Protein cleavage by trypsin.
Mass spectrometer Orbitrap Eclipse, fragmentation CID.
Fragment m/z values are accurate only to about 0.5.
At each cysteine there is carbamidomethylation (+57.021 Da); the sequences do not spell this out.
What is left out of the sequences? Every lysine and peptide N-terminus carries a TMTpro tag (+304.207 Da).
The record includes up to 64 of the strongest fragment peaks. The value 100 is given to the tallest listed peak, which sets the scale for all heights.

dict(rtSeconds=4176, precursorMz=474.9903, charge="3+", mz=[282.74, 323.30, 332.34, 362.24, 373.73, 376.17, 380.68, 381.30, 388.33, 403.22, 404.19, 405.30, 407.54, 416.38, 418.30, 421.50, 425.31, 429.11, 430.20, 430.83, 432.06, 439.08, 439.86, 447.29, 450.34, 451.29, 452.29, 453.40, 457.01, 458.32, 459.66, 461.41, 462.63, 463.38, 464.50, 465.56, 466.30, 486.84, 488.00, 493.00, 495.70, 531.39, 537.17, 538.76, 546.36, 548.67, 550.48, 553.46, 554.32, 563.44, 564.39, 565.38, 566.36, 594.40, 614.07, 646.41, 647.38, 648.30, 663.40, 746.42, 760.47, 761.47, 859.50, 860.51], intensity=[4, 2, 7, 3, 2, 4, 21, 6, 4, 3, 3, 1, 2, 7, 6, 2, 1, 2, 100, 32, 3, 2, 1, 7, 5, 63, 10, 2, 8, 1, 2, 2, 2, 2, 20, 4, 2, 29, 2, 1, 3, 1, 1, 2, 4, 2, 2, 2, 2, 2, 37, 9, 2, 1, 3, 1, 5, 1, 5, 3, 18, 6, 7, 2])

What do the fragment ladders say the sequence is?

The 3+ precursor at m/z 474.9903 corresponds to a neutral mass of 1421.949 Da.

Stepping through the y ions from the C-terminus, beginning from water plus a proton (19.018):
y1 451.29: +432.27 = K(+304.21)
y2 564.39: +113.10 = L/I
y3 663.40: +99.01 = V
Going from the last y ion to the whole peptide (MH+): 759.56 = a gap, not read here

b series, read from the N-terminus, starting from a proton (1.007):
b1 418.30: +417.29 = L/I with the terminal +304.21
b(n) 647.38: +229.08 = possibly D + N, or Q + T
b(n) 760.47: +113.09 = L/I
b(n) 859.50: +99.03 = V
Gap between the last b ion and the whole peptide (MH+, less water): 545.45 = possibly K(+304.21) + L/I

These steps get as far as L[gap 229.08]LVLK, leaving the gaps open. I and L are not distinguished.

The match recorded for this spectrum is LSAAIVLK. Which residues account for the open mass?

- SAA: calculated 229.106, observed 229.08
Total: 1421.947 Da calculated, 1421.949 Da from the precursor.

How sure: confident
Fragment matches:
| m/z | ion |
|---|---|
| 282.74 | y2 2+ |
| 332.34 | y3 2+ |
| 380.68 | b5 2+ |
| 418.30 | b1 |
| 430.20 | b6 2+ |
| 451.29 | y1 |
| 452.29 | y1 M+1 |
| 486.84 | b7 2+ |
| 546.36 | y2-H2O |
| 564.39 | y2 |
| 565.38 | y2 M+1 |
| 647.38 | b4 |
| 648.30 | b4 M+1 |
| 663.40 | y3 |
| 760.47 | b5 |
| 761.47 | b5 M+1 |
| 859.50 | b6 |
| 860.51 | b6 M+1 |